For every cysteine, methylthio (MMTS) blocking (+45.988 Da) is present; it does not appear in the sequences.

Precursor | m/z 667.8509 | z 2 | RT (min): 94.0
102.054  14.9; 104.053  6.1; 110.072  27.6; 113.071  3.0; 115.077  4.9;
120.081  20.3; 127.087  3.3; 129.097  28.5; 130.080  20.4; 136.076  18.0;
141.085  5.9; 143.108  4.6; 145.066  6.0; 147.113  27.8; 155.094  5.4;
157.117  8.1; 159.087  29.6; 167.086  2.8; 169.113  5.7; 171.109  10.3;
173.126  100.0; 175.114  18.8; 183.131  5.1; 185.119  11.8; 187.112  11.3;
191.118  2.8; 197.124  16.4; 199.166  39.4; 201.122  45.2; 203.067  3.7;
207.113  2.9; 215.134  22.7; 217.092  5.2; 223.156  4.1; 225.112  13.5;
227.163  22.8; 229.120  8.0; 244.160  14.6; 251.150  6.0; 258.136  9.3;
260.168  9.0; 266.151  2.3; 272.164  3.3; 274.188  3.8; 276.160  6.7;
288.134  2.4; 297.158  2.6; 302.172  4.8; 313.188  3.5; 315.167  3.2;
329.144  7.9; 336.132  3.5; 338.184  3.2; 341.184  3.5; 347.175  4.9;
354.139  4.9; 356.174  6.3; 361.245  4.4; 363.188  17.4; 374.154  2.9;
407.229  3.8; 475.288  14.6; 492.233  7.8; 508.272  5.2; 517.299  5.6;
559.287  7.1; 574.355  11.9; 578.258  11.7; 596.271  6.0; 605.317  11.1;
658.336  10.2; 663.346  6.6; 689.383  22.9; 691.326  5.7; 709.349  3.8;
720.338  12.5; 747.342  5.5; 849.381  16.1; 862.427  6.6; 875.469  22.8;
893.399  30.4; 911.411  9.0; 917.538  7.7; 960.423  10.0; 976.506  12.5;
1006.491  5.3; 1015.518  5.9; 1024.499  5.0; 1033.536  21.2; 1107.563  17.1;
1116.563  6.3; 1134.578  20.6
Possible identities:
- SLTGTWDVNTLK [0.99]
Mods: none
Share of listed intensity explained: 32%
Cleavages seen: 9 of 11
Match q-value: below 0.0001
Source protein: Alpha-mannosidase (MAN2B2, A0A8V0Y9V3)
Protein positions: 1039-1050
Taxon: Gallus gallus
Order not shown by the fragments: S1-L2, T10-L11
Fragment annotation: 147.113 is y1; 173.126 is a2; 201.122 is b2; 297.158 is int(VNT-H2O); 302.172 is b3; 315.167 is int(VNT); 329.144 is int(DVN); 341.184 is b4-H2O; 361.245 is y3; 475.288 is y4; 574.355 is y5; 689.383 is y6; 875.469 is y7; 976.506 is y8; 1015.518 is y9-H2O; 1033.536 is y9; 1116.563 is y10-H2O; 1134.578 is y10

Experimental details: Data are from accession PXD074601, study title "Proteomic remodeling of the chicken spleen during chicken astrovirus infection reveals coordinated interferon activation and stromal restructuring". Species sampled: Gallus gallus. The protease used was trypsin. For these measurements the instrument was Q Exactive.